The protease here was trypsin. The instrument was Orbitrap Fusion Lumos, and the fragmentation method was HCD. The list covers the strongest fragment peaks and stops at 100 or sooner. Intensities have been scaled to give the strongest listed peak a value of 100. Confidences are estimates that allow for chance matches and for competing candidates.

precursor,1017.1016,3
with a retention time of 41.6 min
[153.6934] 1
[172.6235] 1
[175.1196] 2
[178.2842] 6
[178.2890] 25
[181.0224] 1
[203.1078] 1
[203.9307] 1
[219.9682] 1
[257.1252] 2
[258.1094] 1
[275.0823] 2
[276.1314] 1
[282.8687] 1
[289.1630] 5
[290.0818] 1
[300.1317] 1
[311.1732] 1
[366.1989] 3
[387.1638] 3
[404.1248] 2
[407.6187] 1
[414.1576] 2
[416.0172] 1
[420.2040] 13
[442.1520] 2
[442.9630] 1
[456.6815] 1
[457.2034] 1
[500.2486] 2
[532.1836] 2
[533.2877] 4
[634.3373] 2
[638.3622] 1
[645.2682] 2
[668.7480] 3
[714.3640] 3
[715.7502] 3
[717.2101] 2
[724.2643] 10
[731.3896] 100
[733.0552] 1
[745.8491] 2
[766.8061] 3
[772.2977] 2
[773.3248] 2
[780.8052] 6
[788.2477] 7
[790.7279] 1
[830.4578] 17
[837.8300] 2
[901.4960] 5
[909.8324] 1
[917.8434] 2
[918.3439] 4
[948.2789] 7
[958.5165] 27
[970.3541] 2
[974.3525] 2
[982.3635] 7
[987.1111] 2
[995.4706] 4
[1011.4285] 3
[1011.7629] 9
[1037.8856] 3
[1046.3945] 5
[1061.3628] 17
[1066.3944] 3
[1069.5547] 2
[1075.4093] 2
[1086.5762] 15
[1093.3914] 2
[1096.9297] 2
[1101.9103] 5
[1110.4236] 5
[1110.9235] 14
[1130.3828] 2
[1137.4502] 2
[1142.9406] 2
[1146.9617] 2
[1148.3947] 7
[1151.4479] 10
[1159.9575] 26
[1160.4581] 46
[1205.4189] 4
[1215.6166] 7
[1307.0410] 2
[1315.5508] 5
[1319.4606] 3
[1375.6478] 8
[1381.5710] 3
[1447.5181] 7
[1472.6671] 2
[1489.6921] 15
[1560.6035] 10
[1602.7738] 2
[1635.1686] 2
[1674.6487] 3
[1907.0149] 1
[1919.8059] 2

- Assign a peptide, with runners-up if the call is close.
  {"SC[+57.0215]GHC[+57.0215]DAC[+57.0215]ISGNQINC[+57.0215]EQGAVPTIMNR": "very strong, 99%"}

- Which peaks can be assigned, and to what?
  175.1196 y1; 289.1630 y2; 420.2040 y3; 533.2877 y4; 634.3373 y5; 731.3896 y6; 366.1989 y6++; 830.4578 y7; 901.4960 y8; 958.5165 y9; 1086.5762 y10; 1215.6166 y11; 1375.6478 y12; 1489.6921 y13; 1602.7738 y14; 442.1520 b4; 717.2101 b6; 788.2477 b7; 948.2789 b8; 1061.3628 b9; 1148.3947 b10; 1205.4189 b11; 1319.4606 b12; 1447.5181 b13; 724.2643 b13++; 1560.6035 b14; 780.8052 b14++; 1674.6487 b15; 837.8300 b15++; 917.8434 b16++; 982.3635 b17++; 1046.3945 b18++; 1110.4236 b20++; 1159.9575 b21++; 1315.5508 b24++; 714.3640 y6-NH3; 1069.5547 y10-NH3; 1472.6671 y13-NH3; 1130.3828 b10-H2O; 715.7502 b13-NH3++; 772.2977 b14-NH3++; 1037.8856 b18-NH3++; 1066.3944 b19-NH3++; 1101.9103 b20-NH3++; 1151.4479 b21-NH3++; 1307.0410 b24-NH3++; 414.1576 a4; 1011.4285 prec-NH3+++; 257.1252 int(QGA); 258.1094 int(EQ); 275.0823 int(NC[+57.0215]); 290.0818 int(C[+57.0215]E); 300.1317 int(GNQ); 387.1638 int(SGNQ); 404.1248 int(NC[+57.0215]E); 532.1836 int(NC[+57.0215]EQ); 918.3439 b16++ isotope; 1011.7629 prec-NH3+++ isotope; 1160.4581 b21++ isotope

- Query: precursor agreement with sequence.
  Compared with the calculated m/z (1017.0982), the error amounts to +3.3 ppm.

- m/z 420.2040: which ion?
  m/z 420.2040: y3, the last 3 residues (MNR), charge 1+.